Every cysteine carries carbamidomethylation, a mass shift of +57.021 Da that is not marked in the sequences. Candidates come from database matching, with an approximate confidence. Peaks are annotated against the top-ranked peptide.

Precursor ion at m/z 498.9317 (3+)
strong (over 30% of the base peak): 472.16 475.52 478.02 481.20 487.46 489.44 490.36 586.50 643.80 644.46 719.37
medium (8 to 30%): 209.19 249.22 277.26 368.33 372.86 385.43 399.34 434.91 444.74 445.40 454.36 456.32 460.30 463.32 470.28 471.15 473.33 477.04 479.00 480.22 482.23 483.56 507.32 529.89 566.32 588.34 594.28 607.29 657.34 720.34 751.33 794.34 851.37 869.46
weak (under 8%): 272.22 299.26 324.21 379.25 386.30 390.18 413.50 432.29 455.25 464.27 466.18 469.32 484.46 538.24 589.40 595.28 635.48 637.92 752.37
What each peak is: 209.19 b2+ | 324.21 b3+ | 372.86 b7++ | 444.74 y7++ | 454.36 b8++ | 460.30 y4+ | 475.52 y12+++ | 529.89 y9++ | 586.50 y10++ | 588.34 y5+ | 607.29 b6+ | 643.80 y11++ | 751.33 y6+ | 752.37 y6+ iso1
Putative peptide: AHDIGIHYQATLR - 0.90
Elemental formula: C66H103N21O19 | Intensity explained: 21% | Bonds covered: 8 of 12 | Species: Chlamydomonas reinhardtii | Neutral mass: 1493.773 Da | Stretches of unproven order: G5-I6, A10-R13

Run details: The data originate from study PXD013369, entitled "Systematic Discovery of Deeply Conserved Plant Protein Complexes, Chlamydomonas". The sample was sourced from Chlamydomonas reinhardtii. Sample details: run type: fraction series; material: whole cells; fraction: 50. The protein sample was treated with trypsin for digestion. Fragmentation = CID. Fragment m/z values are accurate only to about 0.5.